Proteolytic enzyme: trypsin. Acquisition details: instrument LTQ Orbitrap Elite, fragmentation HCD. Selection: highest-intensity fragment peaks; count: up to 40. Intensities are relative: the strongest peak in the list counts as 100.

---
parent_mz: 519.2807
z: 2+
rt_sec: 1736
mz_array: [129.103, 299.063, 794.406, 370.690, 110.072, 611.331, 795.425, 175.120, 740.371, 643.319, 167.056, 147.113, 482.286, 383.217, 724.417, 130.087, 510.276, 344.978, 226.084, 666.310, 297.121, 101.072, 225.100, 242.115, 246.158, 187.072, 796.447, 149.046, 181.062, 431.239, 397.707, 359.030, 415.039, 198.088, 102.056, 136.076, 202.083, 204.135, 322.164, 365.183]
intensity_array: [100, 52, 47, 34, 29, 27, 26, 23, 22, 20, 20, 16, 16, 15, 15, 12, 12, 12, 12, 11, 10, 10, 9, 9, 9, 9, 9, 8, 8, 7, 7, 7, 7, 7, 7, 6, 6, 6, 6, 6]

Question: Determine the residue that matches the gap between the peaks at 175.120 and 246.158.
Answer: They sit 71.038 apart, and that matches alanine (A) (residue mass 71.037).

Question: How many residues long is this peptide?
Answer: 9 residues.

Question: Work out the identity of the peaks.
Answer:
mz,ion
175.120,y1
246.158,y2
383.217,y3
482.286,y4
611.331,y5
724.417,y6
225.100,b2-H2O
226.084,b2-NH3
297.121,b3-NH3
101.072,a1
510.276,precursor-H2O^2
102.056,Imm-E
110.072,Imm-H

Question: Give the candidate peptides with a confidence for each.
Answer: QNALEVHAR, 99%

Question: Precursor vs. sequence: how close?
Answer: Calculated m/z 519.2780 implies an error of +5.3 ppm.

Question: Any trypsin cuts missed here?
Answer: There are none.

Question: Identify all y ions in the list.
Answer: y1, y2, y3, y4, y5 and y6.

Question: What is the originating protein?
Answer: Calcineurin-like phosphoesterase domain-containing protein (CAALFM_C300470WA, Q5A7P8), residues 168 to 176.